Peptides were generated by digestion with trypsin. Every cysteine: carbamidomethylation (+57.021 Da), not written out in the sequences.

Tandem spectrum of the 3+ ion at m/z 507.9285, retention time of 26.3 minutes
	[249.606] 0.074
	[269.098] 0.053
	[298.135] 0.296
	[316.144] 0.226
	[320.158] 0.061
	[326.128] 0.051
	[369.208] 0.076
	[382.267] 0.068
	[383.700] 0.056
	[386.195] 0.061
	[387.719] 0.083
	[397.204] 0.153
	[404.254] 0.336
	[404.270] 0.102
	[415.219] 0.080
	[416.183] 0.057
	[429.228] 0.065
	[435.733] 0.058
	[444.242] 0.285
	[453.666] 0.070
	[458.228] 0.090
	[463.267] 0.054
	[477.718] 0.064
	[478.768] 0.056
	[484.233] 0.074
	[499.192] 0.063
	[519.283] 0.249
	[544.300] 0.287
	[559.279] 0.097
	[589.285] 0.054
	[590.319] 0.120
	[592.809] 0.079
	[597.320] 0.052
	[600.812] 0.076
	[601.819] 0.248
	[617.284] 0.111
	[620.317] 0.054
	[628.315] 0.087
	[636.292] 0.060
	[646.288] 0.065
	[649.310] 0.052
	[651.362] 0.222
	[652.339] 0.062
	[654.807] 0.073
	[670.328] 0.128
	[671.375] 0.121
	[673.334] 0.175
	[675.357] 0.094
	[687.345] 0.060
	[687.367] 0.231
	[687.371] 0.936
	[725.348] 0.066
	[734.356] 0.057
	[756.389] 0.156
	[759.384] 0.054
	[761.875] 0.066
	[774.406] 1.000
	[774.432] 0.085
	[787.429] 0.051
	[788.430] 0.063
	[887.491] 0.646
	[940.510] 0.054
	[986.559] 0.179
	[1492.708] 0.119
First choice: GYVDTVISPADTRK (confidence 99%)
Modified residues: none; Molecular formula: C66H108N18O23; Calculated monoisotopic mass: 1520.7835 Da; Precursor error: -13.0 ppm; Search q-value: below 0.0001; Residues whose order the peaks leave open: G1-Y2, T12-K14
Assigned peaks: y(3) 404.270, y(4) 519.283, y(5) 590.319, y(6) 687.371, y(7) 774.406, y(8) 887.491, y(8)^2 444.242, y(9) 986.559, y(10)^2 544.300, y(11)^2 601.819, y(12)^2 651.362, b(3) 320.158, y(7)-H2O 756.389, y(8)-NH3^2 435.733, y(11)-H2O^2 592.809, b(6)-H2O 617.284, int(ISPA) 369.208, int(VDTV) 415.219